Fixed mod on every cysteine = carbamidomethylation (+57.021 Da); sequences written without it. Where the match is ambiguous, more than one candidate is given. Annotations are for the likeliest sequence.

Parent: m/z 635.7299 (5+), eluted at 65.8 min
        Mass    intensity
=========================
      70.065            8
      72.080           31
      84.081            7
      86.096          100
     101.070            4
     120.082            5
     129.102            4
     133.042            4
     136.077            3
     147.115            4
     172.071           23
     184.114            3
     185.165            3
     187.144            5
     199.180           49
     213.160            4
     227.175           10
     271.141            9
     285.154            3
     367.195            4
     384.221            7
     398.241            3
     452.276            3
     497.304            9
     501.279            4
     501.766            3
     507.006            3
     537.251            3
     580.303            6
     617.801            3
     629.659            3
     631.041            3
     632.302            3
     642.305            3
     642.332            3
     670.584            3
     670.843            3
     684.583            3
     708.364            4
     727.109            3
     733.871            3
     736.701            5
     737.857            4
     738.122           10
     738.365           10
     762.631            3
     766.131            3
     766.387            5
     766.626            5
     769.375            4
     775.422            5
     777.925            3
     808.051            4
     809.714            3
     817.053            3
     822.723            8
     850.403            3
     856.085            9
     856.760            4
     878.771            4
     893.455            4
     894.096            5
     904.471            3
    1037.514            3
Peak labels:
| m/z | ion |
|---|---|
| 147.115 | y1 |
| 580.303 | y5 |
| 708.364 | y6 |
| 904.471 | y8 |
| 501.279 | y9++ |
| 769.375 | y20+++ |
| 822.723 | y21+++ |
| 893.455 | y23+++ |
| 227.175 | b2 |
| 398.241 | b4 |
| 497.304 | b5 |
| 129.102 | y1-H2O |
| 199.180 | a2 |
| 172.071 | int(GN) |
| 185.165 | int(VL-CO) |
| 213.160 | int(VL) |
| 271.141 | int(GNV) |
| 285.154 | int(LGN) |
| 384.221 | int(LGNV) |
| 70.065 | imm. P |
| 72.080 | imm. V |
| 84.081 | imm. K-NH3 |
| 86.096 | imm. L/I |
| 101.070 | imm. Q |
| 120.082 | imm. F |
| 133.042 | imm. C(cam) |
| 136.077 | imm. Y |
Proposed peptides:
  LLGNVLVCVLAHHFGKEFTPPVQAAYQK plus a calcium ion in place of two protons (+37.947 Da), site not determined (confidence 0.40)
Precursor neutral mass: 3173.613 Da

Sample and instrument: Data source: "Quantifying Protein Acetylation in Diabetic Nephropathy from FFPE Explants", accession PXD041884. This sample is of Homo sapiens origin. The study tests whether lysine acetylation and protein abundance differ in formalin-fixed paraffin-embedded kidney explant tissue from patients with diabetic kidney disease (n=5) compared with non-diabetic donors (n=7). Total proteome and acetyl-lysine immunoprecipitated peptides were profiled. The deposited runs are group-pooled samples acquired in MS/MS mode to build the peptide identification library. Digestion protease: trypsin. The instrument in this experiment was 6550 iFunnel Q-TOF LC/MS; ions were fragmented by CID.